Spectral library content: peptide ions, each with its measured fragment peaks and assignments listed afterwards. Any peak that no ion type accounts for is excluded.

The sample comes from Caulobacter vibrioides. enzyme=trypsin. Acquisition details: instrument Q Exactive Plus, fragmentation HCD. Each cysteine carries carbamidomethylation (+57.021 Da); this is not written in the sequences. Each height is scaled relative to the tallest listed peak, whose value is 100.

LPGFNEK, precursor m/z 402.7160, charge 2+
• 70.066	85% [P immonium]
• 84.045	6% [E-18 immonium]
• 84.081	7% [K-17 immonium]
• 86.097	92% [L/I immonium]
• 120.081	6% [F immonium]
• 127.086	5% [internal-PG-28]
• 129.102	8% [y1-18]
• 130.086	1% [y1-17]
• 147.113	11% [y1]
• 155.082	14% [internal-PG]
• 183.149	7% [a2]
• 211.143	2% [b2]
• 244.092	2% [internal-NE]
• 276.156	2% [y2]
• 337.169	2% [y6-18^2+]
• 346.174	100% [y6^2+]
• 390.198	8% [y3]
• 416.194	2% [internal-PGFN]
• 537.267	3% [y4]
• 545.232	6% [internal-PGFNE]
• 594.289	32% [y5]
• 673.333	2% [y6-18]
• 691.342	26% [y6]
Estimated confidence: 99%

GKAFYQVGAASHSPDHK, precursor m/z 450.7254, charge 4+
• 129.102	62% [y1-18]
• 130.086	16% [y1-17]
• 136.076	100% [Y immonium]
• 147.113	20% [y1]
• 169.098	29% [b2-17]
• 186.123	8% [b2]
• 200.103	25% [y3^2+]
• 228.133	5% [internal-VGA]
• 239.150	6% [b3-18]
• 266.160	23% [y2-18]
• 284.173	42% [y2]
• 339.168	4% [b6-18^2+]
• 360.678	16% [y6^2+]
• 404.229	17% [b4]
• 437.181	5% [internal-HSPD]
• 439.706	10% [y8^2+]
• 475.227	7% [y9^2+]
• 494.736	18% [y10-18^2+]
• 496.248	18% [y4]
• 503.737	39% [y10^2+]
• 538.262	7% [internal-FYQV]
• 553.272	17% [y11^2+]
• 565.277	5% [y5-18]
• 567.294	10% [b5]
• 583.285	20% [y5]
• 678.322	7% [b6-17]
• 695.348	6% [b6]
• 720.345	7% [y6]
• 807.374	7% [y7]
Estimated confidence: 99%